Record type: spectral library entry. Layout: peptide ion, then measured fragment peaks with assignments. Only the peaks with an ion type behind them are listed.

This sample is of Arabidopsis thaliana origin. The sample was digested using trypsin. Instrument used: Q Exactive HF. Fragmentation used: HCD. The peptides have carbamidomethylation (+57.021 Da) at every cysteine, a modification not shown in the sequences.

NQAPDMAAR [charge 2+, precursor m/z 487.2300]
101.071[5%] <immonium Q>
104.053[6%] <immonium M>
112.087[6%] <immonium R-NH3>
158.092[11%] <y_1-NH3>
175.119[45%] <y_1>
213.086[8%] <internal-PD>
215.115[5%] <a_2>
225.098[11%] <b_2-H2O>
226.082[45%] <b_2-NH3>
243.108[55%] <b_2>
246.157[7%] <y_2>
296.133[3%] <b_3-H2O>
297.118[12%] <b_3-NH3>
314.145[20%] <b_3>
317.195[3%] <y_3>
330.659[15%] <y_6^2>
394.174[9%] <b_4-NH3>
415.166[5%] <internal-APDM>
448.232[42%] <y_4>
546.230[3%] <y_5-NH3>
563.259[11%] <y_5>
660.313[100%] <y_6>
731.349[48%] <y_7>
Estimated confidence: 0.99

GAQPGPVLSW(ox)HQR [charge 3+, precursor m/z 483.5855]
101.071[100%] <a_2>
110.072[5%] <immonium H>
127.087[13%] <internal-PG-CO>
129.066[31%] <b_2>
155.082[32%] <internal-PG>
169.134[30%] <internal-PV-CO>
175.119[14%] <y_1>
197.128[13%] <internal-PV>
229.130[3%] <a_3>
252.135[6%] <internal-PGP>
254.148[10%] <internal-GPV>
257.125[7%] <b_3>
286.151[3%] <y_2-NH3>
303.177[11%] <y_2>
351.202[10%] <internal-PGPV>
365.175[2%] <y_5^2>
412.710[2%] <y_6-H2O^2>
421.714[3%] <y_6^2>
423.212[4%] <y_3-NH3>
440.238[14%] <y_3>
519.778[12%] <y_8^2>
548.289[7%] <y_9^2>
624.301[19%] <y_4-H2O>
642.311[8%] <y_4>
711.328[4%] <y_5-H2O>
729.343[42%] <y_5>
824.411[4%] <y_6-H2O>
825.401[4%] <y_6-NH3>
842.429[36%] <y_6>
941.490[10%] <y_7>
1038.548[3%] <y_8>
1095.570[13%] <y_9>
Estimated confidence: 0.90